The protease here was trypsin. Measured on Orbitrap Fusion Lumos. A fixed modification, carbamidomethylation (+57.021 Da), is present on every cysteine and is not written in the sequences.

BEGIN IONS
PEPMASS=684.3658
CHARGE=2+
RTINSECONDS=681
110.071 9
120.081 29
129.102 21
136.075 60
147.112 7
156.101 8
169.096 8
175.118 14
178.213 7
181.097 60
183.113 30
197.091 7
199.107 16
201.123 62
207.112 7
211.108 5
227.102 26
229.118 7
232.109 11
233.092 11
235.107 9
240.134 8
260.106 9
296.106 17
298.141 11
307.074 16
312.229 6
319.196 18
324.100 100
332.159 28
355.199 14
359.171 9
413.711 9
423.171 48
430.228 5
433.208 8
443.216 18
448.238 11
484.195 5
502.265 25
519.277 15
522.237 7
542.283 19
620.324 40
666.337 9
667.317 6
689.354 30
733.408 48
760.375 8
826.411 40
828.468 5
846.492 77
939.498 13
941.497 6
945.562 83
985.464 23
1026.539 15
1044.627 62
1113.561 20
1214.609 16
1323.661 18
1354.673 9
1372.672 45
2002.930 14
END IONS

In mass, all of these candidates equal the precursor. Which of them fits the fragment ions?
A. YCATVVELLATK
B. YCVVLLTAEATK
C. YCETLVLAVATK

Choice B (YCVVLLTAEATK). Compare the matched b and y ions: 4 for A, 12 for B and 4 for C.

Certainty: very high
What each peak is:
b2+: 324.100
y9+: 945.562
y8+: 846.492
y10+: 1044.627
imm(Y): 136.075
b3+: 423.171
y7+: 733.408
y6+: 620.324
y1-H2O+: 129.102
y3+: 319.196
a2+: 296.106
y5+: 519.277
int(CV-CO): 232.109
y4+: 448.238
int(CV): 260.106
int(CVV): 359.171
y1+: 147.112
b4+: 522.237
int(VVL): 312.229
y4-H2O+: 430.228